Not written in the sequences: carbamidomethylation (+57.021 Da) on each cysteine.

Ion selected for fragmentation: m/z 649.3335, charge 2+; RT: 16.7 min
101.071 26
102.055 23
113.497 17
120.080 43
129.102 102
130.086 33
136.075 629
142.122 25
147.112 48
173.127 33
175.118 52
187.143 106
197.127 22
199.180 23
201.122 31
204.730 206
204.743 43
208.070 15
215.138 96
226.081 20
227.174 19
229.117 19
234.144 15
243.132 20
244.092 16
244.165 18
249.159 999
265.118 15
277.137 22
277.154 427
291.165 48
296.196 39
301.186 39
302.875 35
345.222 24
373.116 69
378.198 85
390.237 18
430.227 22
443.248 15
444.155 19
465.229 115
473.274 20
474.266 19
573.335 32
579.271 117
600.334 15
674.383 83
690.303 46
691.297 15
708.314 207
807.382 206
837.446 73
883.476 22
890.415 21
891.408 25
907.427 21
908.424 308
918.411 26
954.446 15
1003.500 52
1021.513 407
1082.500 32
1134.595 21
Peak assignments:
a2+: 249.159
Y immonium: 136.075
b2+: 277.154
y10+: 1021.513
y9+: 908.424
y7+: 708.314
y8+: 807.382
y6+: 579.271
y5+: 465.229
int LT-CO: 187.143
y1-H2O+: 129.102
int LT: 215.138
y4+: 378.198
y10-H2O+: 1003.500
y1+: 147.112
y3+: 291.165
y7-H2O+: 690.303
int TV-CO: 173.127
y1-NH3+: 130.086
int TV: 201.122
y9-NH3+: 891.408
E immonium: 102.055
int IL-CO: 199.180
int LT-H2O: 197.127
y9-H2O+: 890.415
y11+: 1134.595
int EN-H2O: 226.081
b4-H2O+: 473.274
int IL: 227.174
int VE: 229.117
b3+: 390.237
int EN: 244.092
int LTVE: 443.248
y2+: 234.144
Peptide call: YILTVENSSGSK 99%
Mods: none; Chemical formula: C56H92N14O21; Monoisotopic mass: 1296.6561 Da; Precursor mass error: -2.8 ppm; Neutral mass: 1296.652 Da; Stretches of unproven order: none

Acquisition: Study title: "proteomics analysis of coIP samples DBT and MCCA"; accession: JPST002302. Sample organism: Mus musculus. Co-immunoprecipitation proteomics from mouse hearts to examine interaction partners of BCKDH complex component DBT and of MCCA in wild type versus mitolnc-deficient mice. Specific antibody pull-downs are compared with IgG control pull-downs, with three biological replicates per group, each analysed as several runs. Conditions of this sample: genotype: wild type; treatment: anti-DBT antibody pull-down. The digestion used trypsin. Precursors were fragmented using HCD; instrument: Q Exactive.